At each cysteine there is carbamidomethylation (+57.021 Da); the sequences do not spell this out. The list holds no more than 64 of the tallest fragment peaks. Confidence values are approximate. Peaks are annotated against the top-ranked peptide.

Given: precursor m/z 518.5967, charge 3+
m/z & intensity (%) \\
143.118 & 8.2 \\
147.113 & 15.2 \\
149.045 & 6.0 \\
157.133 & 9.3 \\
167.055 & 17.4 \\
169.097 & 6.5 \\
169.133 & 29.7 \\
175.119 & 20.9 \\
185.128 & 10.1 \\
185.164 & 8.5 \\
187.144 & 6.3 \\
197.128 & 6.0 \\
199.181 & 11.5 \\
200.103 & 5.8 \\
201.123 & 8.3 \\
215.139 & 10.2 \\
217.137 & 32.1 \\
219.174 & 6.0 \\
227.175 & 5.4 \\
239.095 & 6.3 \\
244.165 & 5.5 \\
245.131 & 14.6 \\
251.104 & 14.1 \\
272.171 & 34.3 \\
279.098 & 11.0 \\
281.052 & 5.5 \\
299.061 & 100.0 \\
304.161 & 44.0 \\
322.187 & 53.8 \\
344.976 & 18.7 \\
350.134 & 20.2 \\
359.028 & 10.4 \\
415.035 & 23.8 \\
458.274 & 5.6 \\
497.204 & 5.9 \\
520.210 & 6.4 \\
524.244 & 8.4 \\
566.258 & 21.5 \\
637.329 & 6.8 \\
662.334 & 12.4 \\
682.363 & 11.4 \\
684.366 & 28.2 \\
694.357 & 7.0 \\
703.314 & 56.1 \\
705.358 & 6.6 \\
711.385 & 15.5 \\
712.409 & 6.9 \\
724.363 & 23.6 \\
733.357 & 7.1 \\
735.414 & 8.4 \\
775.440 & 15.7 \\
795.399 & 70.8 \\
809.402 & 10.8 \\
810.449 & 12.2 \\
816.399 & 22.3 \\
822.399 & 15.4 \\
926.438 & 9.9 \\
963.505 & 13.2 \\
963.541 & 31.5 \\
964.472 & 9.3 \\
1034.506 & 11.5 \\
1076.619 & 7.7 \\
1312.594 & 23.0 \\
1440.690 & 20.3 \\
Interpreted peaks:
- y1+ +R, 175.119
- y2+ +E, 304.161
- y4+ +FD, 566.258
- y5+ +H, 703.314
- y6+ +I, 816.399
- y8+ +AF, 1034.506
- y10+ +DY, 1312.594
- y11+ +K, 1440.690
- int. DYA, 350.134
- int. DYAF, 497.204
Top hit: LKDYAFIHFDER
How sure: 99%
Other contenders: n/a
Chemical formula: C73H104N18O20 | Intensity explained: 22% | Protein: Heterogeneous nuclear ribonucleoprotein Q (SYNCRIP, O60506) | Residues: 370-381 | Measured neutral mass: 1552.768 Da | Residues the ladder does not order: D3-Y4, A5-F6, F9-D10

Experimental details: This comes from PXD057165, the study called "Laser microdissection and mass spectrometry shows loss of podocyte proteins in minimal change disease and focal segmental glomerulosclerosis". Sample origin: Homo sapiens. The sample: material: kidney glomeruli (laser-microdissected, FFPE biopsy); clinical group: membranous nephropathy. Protease: trypsin. Acquisition instrument: Q Exactive.